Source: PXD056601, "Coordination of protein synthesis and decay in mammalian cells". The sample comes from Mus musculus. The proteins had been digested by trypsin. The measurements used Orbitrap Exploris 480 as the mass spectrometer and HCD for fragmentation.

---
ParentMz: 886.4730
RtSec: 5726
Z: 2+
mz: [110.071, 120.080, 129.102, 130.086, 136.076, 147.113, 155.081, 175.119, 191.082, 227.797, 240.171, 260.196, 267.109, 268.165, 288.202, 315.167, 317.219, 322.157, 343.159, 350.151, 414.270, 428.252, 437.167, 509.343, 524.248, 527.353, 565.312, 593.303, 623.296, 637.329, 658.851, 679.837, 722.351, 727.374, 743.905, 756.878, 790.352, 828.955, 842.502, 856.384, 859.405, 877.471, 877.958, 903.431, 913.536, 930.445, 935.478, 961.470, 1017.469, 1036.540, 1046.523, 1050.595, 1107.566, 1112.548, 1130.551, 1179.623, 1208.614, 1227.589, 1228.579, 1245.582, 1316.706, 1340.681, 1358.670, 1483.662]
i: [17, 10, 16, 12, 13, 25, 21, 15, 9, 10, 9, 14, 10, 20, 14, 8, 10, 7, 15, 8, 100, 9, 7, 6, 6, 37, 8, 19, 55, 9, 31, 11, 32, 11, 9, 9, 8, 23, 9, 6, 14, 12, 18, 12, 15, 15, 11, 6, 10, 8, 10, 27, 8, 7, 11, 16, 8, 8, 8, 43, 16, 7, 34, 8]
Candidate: N(deam)GIGIHEHASIDLPGIK
Match probability: 0.99
Formula: C78H126N22O25; Calculated mass: 1770.9264 Da; Error: +2.8 ppm; Taxon: Mus musculus; Precursor neutral mass: 1770.931 Da; Residues the ladder does not order: G2-I3
Fragment matches: 147.113 is y1; 260.196 is y2; 317.219 is y3; 414.270 is y4; 527.353 is y5; 842.502 is y8; 913.536 is y9; 1050.595 is y10; 1179.623 is y11; 1316.706 is y12; 658.851 is y12++; 743.905 is y14++; 828.955 is y16++; 343.159 is b4; 593.303 is b6; 722.351 is b7; 859.405 is b8; 930.445 is b9; 1017.469 is b10; 1130.551 is b11; 1245.582 is b12; 623.296 is b12++; 1358.670 is b13; 679.837 is b13++; 756.878 is b15++; 129.102 is y1-H2O; 130.086 is y1-NH3; 1112.548 is b11-H2O; 1227.589 is b12-H2O; 315.167 is a4; 565.312 is a6; 877.471 is precursor-H2O++; 877.958 is precursor-NH3++; 155.081 is int(PG); 267.109 is int(HE); 268.165 is int(LPG); 110.071 is H immonium